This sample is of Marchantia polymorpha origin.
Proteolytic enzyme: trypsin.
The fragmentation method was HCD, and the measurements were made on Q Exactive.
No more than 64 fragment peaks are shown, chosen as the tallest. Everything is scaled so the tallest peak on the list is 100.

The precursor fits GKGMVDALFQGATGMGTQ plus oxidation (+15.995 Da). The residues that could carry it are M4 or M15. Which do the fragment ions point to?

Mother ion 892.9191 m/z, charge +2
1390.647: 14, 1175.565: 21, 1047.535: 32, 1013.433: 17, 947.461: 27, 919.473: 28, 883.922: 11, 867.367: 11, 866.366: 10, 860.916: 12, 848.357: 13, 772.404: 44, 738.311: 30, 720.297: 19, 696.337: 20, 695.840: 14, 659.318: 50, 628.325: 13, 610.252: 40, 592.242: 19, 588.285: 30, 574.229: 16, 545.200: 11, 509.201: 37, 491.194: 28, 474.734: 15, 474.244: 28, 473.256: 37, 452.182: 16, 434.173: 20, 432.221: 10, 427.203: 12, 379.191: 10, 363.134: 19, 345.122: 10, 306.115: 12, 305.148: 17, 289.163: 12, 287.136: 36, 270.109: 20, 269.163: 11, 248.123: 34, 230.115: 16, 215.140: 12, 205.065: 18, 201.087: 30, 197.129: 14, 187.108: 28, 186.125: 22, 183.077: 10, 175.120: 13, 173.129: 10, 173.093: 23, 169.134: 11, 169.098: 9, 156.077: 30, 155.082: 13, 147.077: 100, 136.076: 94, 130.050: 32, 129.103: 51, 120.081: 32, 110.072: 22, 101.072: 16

The modification is assigned to M15: GKGMVDALFQGATGM[Oxidation]GTQ. Evidence: y6+ at 610.252, b7+ at 659.318 and b8+ at 772.404. Fits M15. Does not fit M4.

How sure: very strong
Peak assignments: immonium Q (101.07), immonium F (120.08), y1-NH3+ (130.05), y1+ (147.08), internal-AT-H2O (155.08), b2-NH3+ (169.10), internal-AT (173.09), b2+ (186.13), internal-GM[Oxidation] (205.07), y2-H2O+ (230.12), y2+ (248.12), y3-H2O+ (287.14), y3+ (305.15), internal-TGM[Oxidation] (306.12), internal-TGM[Oxidation]G (363.13), y4-H2O+ (434.17), y4+ (452.18), b5+ (473.26), y5-H2O+ (491.19), y5+ (509.20), b6+ (588.29), y6-H2O+ (592.24), y6+ (610.25), b7+ (659.32), y8-H2O+ (720.30), y8+ (738.31), b8+ (772.40), y9-H2O+ (848.36), y9+ (866.37), y9+ isotope (867.37), prec-H2O++ (883.92), b9+ (919.47), y10+ (1013.43), b10+ (1047.54)